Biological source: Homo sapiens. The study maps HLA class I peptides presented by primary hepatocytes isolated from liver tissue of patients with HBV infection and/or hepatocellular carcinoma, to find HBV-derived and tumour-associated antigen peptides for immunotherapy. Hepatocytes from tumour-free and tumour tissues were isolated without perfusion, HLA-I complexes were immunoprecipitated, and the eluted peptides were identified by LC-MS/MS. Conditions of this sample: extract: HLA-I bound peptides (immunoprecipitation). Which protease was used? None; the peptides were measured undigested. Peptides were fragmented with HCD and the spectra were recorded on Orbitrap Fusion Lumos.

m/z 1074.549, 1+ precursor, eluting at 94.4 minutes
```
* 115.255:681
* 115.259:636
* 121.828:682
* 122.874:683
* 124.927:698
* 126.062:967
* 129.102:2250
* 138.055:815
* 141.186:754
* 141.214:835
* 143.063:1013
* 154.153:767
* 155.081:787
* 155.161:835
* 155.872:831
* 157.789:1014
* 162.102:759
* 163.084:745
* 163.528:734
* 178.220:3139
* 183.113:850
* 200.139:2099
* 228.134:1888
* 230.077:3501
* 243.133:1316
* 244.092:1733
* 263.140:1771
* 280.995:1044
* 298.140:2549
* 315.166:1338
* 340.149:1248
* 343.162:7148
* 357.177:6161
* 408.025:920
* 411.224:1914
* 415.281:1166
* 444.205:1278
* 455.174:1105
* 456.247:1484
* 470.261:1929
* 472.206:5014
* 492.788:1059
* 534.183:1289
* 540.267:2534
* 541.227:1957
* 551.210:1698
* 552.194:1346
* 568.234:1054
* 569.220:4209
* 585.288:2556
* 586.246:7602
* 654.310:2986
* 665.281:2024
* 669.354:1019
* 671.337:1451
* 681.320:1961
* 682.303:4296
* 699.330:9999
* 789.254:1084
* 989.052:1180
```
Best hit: NDLENIIPF
Match probability: 0.99
PTMs: none | Chemical formula: C49H75N11O16 | Calculated monoisotopic mass: 1073.5393 Da | Share of listed intensity explained: 55% | Backbone bonds with an ion: 6 of 8 | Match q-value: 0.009 | Taxon: Homo sapiens | Order taken from the database: N1-D2, P8-F9
Identified fragments: {"NI-CO internal": 200.14, "NI internal": 228.13, "b2": 230.08, "LE internal": 243.13, "EN internal": 244.09, "y2": 263.14, "a3": 315.17, "b3": 343.16, "LEN internal": 357.18, "b4-NH3": 455.17, "LENI internal": 470.26, "b4": 472.21, "b5-H2O": 568.23, "b5-NH3": 569.22, "b5": 586.25, "a6": 671.34, "b6-H2O": 681.32, "b6-NH3": 682.30, "b6": 699.33}